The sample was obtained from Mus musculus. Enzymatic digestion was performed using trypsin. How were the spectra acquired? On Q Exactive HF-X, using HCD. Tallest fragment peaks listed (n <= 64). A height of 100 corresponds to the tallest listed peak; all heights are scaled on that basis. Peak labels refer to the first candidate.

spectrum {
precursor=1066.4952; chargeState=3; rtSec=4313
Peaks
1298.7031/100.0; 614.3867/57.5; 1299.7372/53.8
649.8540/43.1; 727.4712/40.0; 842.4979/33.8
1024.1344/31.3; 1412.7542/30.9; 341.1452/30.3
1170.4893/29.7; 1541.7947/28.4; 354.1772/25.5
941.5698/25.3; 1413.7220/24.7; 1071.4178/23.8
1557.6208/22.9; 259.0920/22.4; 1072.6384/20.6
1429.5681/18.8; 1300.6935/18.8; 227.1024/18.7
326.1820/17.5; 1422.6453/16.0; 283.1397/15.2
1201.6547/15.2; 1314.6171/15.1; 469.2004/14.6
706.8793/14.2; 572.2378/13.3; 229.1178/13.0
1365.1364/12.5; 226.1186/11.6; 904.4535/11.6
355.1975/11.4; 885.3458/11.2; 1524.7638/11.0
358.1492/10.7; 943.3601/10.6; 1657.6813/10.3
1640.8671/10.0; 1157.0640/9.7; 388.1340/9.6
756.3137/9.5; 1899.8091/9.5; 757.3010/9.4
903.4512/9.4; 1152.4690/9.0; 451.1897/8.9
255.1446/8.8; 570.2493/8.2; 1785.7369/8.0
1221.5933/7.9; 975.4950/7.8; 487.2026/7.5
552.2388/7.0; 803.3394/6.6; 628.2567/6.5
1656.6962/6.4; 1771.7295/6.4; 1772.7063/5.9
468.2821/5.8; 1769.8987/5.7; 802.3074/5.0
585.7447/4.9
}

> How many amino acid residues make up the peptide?
Number of residues: 30.

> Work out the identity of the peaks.
1298.7031 -> y11, 614.3867 -> y5, 649.8540 -> y11 2+, 727.4712 -> y6, 842.4979 -> y7, 1412.7542 -> y12, 341.1452 -> int. ENP, 1170.4893 -> b13, 1541.7947 -> y13, 354.1772 -> b5, 941.5698 -> y8, 1071.4178 -> b12, 1557.6208 -> b16, 259.0920 -> int. EE, 227.1024 -> int. PE, 326.1820 -> a5, 1422.6453 -> y25 2+, 283.1397 -> b4, 1201.6547 -> y10, 1314.6171 -> y23 2+, 469.2004 -> b6, 706.8793 -> y12 2+, 572.2378 -> int. PEMVD, 229.1178 -> int. EV, 1365.1364 -> y24 2+, 226.1186 -> b3, 355.1975 -> int. PEK, 885.3458 -> b10, 1524.7638 -> y13-NH3, 1640.8671 -> y14, 1157.0640 -> y20 2+, 388.1340 -> int. EEE, 756.3137 -> b9, 1899.8091 -> b19, 1152.4690 -> b13-H2O, 451.1897 -> b6-H2O, 255.1446 -> a4, 570.2493 -> b7, 1785.7369 -> b18, 1221.5933 -> y21 2+, 487.2026 -> int. EVEE, 552.2388 -> b7-H2O, 1656.6962 -> b17, 468.2821 -> int. LPEK, 1769.8987 -> y15

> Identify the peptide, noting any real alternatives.
AGPGADTGEEGEVEEEVENPEMVDLPEKLK
Certainty: 0.99